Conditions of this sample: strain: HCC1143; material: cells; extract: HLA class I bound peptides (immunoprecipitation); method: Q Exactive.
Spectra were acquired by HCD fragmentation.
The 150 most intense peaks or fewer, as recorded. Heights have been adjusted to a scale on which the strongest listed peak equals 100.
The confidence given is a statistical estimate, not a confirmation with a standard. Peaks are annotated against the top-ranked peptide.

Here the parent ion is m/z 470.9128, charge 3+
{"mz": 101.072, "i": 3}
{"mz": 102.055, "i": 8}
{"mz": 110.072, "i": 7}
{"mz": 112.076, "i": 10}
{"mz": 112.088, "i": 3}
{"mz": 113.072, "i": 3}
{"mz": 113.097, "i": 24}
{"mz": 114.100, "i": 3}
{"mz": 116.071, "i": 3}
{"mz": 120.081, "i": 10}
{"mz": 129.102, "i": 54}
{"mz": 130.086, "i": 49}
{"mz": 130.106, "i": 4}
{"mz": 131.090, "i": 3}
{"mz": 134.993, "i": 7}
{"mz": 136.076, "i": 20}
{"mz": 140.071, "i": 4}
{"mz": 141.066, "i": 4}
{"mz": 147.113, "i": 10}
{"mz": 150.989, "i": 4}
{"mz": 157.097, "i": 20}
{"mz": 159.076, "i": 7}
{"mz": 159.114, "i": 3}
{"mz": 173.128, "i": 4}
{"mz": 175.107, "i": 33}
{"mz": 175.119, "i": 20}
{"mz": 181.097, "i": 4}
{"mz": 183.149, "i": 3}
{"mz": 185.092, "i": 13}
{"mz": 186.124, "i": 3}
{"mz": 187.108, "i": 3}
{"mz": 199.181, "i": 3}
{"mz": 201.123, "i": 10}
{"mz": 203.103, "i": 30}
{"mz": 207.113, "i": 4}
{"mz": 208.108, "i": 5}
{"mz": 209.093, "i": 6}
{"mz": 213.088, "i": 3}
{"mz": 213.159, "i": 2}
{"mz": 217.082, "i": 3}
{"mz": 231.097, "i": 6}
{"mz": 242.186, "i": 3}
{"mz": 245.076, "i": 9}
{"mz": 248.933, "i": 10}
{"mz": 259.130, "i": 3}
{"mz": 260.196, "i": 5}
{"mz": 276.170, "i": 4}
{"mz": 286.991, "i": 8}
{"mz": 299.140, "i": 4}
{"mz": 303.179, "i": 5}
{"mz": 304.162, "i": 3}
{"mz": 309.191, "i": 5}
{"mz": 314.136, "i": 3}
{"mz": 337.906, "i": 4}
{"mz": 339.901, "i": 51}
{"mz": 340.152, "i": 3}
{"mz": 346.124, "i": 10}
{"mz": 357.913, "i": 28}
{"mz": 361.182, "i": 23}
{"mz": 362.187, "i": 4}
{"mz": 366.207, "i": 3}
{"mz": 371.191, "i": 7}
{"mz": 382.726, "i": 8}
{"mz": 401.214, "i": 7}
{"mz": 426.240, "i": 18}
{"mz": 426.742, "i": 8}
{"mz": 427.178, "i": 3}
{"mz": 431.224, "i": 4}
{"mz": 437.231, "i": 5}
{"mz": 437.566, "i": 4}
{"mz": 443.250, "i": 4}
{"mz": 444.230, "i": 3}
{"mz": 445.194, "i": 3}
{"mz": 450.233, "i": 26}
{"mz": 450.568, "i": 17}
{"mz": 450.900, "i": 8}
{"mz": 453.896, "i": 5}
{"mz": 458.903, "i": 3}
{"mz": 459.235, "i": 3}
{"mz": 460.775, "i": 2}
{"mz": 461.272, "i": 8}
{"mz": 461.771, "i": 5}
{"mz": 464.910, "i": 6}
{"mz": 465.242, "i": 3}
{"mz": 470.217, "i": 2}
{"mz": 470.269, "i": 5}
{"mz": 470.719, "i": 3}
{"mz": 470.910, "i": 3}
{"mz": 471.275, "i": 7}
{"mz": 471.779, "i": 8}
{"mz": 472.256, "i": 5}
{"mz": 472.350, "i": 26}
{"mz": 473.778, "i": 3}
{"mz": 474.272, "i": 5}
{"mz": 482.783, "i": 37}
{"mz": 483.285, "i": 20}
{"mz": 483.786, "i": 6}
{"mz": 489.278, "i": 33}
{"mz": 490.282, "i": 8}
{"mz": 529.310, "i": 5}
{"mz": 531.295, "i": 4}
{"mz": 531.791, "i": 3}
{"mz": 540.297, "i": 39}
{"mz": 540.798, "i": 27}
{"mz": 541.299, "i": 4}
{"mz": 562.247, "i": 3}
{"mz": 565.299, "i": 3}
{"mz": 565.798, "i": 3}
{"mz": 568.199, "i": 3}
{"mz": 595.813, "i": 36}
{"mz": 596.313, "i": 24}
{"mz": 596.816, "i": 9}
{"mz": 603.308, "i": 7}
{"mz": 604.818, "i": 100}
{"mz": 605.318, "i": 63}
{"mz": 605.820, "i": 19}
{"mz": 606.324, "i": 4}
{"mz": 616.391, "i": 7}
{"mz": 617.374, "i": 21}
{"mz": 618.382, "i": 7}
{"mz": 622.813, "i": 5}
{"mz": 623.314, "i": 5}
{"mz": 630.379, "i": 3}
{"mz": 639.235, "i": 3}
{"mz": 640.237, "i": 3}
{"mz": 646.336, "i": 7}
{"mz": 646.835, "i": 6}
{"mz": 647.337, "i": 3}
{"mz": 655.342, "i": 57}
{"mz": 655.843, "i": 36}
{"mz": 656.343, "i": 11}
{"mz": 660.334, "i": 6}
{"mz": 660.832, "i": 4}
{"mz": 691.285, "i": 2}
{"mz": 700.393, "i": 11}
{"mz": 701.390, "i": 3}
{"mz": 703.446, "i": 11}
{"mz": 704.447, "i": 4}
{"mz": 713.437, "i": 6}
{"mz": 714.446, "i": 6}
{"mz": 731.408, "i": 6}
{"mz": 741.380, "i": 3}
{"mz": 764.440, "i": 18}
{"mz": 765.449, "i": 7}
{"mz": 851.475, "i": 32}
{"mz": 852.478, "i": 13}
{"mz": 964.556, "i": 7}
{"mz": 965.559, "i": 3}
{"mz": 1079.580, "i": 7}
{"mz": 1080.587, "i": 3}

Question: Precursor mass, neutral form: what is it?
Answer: Taking the proton mass 1.00728 off the m/z and then multiplying by 3 gives 1409.717 Da.

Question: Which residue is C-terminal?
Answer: Residue: arginine (R).

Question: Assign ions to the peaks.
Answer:
y(1) +R: 175.119
y(2) +E: 304.162
y(3) +G: 361.182
y(3)^2: 181.097
y(4) +K: 489.278
y(5) +K: 617.374
y(5)^2: 309.191
y(6) +F: 764.440
y(6)^2: 382.726
y(7) +S: 851.475
y(7)^2: 426.240
y(8) +L: 964.556
y(8)^2: 482.783
y(9) +D: 1079.580
y(9)^2: 540.297
y(10)^2 +E: 604.818
y(11)^2 +T: 655.342
y(11)^3: 437.231
b(2) +TT: 203.103
y(8)-18^2: 473.778
y(8)-17^2: 474.272
y(9)-18^2: 531.295
y(10)-18^2: 595.813
y(11)-18^2: 646.336
b(2)-18: 185.092
b(3)-18: 314.136
a(2): 175.107
p-18^3: 464.910
p^3: 470.910
internal-LS-28: 173.128
internal-KG: 186.124
internal-LS: 201.123
internal-TE-18: 213.088
internal-ED-28: 217.082
internal-TE: 231.097
internal-ED: 245.076
internal-FK: 276.170
internal-TED: 346.124
internal-EDLS: 445.194
imm(E): 102.055
imm(R-17): 112.088
imm(F): 120.081
y(3) 13C: 362.187
y(7)^2 13C: 426.742
y(11)^3 13C: 437.566
p-18^3 13C: 465.242
y(8)^2 13C: 483.285
y(8)^2 13C2: 483.786
y(4) 13C: 490.282
y(9)^2 13C: 540.798
y(9)^2 13C2: 541.299
y(10)-18^2 13C: 596.313
y(10)-18^2 13C2: 596.816
y(10)^2 13C: 605.318
y(10)^2 13C2: 605.820
y(10)^2 13C3: 606.324
y(5) 13C: 618.382
y(11)-18^2 13C: 646.835
y(11)-18^2 13C2: 647.337
y(11)^2 13C: 655.843
y(11)^2 13C2: 656.343
y(6) 13C: 765.449
y(7) 13C: 852.478
y(8) 13C: 965.559
y(9) 13C: 1080.587

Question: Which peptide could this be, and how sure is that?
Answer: {"TTEDLSFKKGER": "99%"}